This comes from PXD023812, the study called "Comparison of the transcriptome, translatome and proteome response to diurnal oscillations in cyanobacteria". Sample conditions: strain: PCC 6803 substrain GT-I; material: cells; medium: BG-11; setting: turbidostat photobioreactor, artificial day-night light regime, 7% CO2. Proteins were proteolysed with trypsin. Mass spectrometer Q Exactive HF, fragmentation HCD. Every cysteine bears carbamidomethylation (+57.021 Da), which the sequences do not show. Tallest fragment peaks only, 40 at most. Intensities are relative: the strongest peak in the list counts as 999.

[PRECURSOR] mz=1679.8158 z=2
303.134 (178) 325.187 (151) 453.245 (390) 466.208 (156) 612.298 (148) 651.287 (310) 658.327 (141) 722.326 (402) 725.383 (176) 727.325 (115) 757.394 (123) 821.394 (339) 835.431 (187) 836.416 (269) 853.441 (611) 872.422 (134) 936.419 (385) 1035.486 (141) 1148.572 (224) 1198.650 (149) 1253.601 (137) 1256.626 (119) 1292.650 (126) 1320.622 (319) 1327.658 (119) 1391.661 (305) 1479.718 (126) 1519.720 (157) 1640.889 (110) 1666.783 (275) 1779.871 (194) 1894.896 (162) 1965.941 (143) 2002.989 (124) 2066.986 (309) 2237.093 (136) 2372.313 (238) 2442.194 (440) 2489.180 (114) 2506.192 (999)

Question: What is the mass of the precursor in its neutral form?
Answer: Result 3357.617 Da; calc: (m/z − 1.00728) × 2.

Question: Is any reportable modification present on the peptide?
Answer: Yes, it is modified: oxidation on M31.

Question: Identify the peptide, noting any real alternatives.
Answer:
#1 LTDAPNLQPGDAVTADIFQAGDLVDVAGQSM[Oxidation]GR [almost certain]

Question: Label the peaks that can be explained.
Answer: 325.187 [internal-PNL] | 453.245 [internal-PNLQ] | 466.208 [y4] | 612.298 [b6] | 651.287 [y6] | 658.327 [y7-CH4SO] | 722.326 [y7] | 725.383 [b7] | 757.394 [y8-CH4SO] | 821.394 [y8] | 835.431 [b8-H2O] | 836.416 [b8-NH3] | 853.441 [b8] | 872.422 [y9-CH4SO] | 936.419 [y9] | 1035.486 [y10] | 1148.572 [y11] | 1253.601 [y25^2] | 1256.626 [y13-CH4SO] | 1292.650 [b13] | 1320.622 [y13] | 1327.658 [y14-CH4SO] | 1391.661 [y14] | 1479.718 [y29^2] | 1519.720 [y15] | 1666.783 [y16] | 1779.871 [y17] | 1894.896 [y18] | 1965.941 [y19] | 2002.989 [y20-CH4SO] | 2066.986 [y20] | 2237.093 [y22] | 2442.194 [y25-CH4SO] | 2489.180 [y25-NH3] | 2506.192 [y25]